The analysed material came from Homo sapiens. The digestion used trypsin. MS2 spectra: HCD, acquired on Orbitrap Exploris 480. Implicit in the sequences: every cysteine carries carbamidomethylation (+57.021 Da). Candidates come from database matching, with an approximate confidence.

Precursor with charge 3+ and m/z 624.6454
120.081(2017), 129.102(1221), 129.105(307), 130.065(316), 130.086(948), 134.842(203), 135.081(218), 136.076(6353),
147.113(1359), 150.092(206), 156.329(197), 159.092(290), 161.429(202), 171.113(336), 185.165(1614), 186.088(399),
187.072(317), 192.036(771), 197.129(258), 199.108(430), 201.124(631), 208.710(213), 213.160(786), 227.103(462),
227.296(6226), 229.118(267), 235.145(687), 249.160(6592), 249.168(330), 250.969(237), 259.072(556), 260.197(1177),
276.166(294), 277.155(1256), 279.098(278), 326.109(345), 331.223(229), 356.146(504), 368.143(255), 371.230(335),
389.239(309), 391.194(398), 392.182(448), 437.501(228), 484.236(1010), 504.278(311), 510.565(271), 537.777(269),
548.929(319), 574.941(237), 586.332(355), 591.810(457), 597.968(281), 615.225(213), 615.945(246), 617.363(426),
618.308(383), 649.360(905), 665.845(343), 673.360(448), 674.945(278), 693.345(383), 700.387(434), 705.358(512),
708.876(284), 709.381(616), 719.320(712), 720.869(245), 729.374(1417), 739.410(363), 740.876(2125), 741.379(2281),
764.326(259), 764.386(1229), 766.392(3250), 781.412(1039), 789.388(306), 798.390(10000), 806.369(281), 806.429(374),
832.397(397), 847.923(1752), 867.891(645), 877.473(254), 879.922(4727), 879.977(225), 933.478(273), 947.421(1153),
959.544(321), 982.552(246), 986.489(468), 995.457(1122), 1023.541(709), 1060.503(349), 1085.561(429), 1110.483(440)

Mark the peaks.
147.113: y1 +K, 260.197: y2 +L, 389.239: y3 +E, 649.360: y5 +LM(+15.99), 764.386: y6 +D, 877.473: y7 +I, 705.358: y12(2+), 740.876: y13(2+) +A, 798.390: y14(2+) +D, 879.922: y15(2+) +Y, 277.155: b2 +LY, 392.182: b3 +D, 995.457: b9, 129.102: y1-H2O, 130.086: y1-NH3, 371.230: y3-H2O, 700.387: y6-CH4SO, 673.360: y12-CH4SO(2+), 708.876: y13-CH4SO(2+), 766.392: y14-CH4SO(2+), 789.388: y14-H2O(2+), 847.923: y15-CH4SO(2+), 249.160: a2, 187.072: DA internal, 201.124: ID-CO internal, 229.118: ID internal, 279.098: YD internal, 120.081: imm F, 136.076: imm Y, 741.379: y13(2+) iso1

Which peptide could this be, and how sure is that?
LYDAGRDGFIDLM(+15.99)ELK
Confidence: 0.99

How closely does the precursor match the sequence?
Against the calculated m/z of 624.6451, the error is +0.5 ppm.